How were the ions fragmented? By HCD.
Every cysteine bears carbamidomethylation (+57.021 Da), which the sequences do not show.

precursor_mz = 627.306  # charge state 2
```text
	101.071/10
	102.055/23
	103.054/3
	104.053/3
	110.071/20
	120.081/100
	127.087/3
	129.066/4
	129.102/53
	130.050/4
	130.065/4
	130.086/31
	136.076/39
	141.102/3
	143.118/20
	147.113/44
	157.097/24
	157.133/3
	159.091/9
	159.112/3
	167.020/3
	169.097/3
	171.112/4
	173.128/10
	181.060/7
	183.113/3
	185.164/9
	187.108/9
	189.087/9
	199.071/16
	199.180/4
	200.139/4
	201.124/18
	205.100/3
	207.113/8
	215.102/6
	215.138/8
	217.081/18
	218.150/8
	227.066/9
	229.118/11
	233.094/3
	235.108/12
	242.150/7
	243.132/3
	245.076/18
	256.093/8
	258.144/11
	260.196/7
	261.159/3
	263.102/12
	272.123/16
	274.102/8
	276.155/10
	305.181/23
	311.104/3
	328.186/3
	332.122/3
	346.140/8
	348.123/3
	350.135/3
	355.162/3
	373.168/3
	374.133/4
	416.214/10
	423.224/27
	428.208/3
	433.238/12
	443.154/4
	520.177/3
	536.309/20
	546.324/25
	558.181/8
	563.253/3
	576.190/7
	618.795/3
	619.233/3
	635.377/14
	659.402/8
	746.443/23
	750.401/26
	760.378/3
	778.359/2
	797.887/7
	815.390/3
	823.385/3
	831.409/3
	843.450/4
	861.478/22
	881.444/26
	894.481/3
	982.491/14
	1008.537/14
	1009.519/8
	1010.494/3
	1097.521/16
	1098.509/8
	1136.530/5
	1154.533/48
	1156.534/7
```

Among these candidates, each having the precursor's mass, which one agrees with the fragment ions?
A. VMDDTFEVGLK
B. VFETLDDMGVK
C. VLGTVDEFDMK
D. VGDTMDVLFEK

(D)

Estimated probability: 99%
Peak annotations:
102.055	imm(E)
104.053	imm(M)
120.081	imm(F)
129.102	a2
130.086	y1-NH3
147.113	y1
157.097	b2
187.108	int. DV-CO
189.087	int. DT-CO
199.071	int. DT-H2O
205.100	int. TM-CO
215.102	int. DV
217.081	int. DT
233.094	int. TM
256.093	int. GDT-H2O
258.144	y2-H2O
261.159	int. LF
272.123	b3
274.102	int. GDT
276.155	y2
328.186	int. DVL
346.140	int. MDV
348.123	int. DTM
355.162	b4-H2O
373.168	b4
423.224	y3
536.309	y4
618.795	prec-NH3++
619.233	b6
635.377	y5
750.401	y6
881.444	y7
982.491	y8
1097.521	y9
1136.530	y10-H2O
1154.533	y10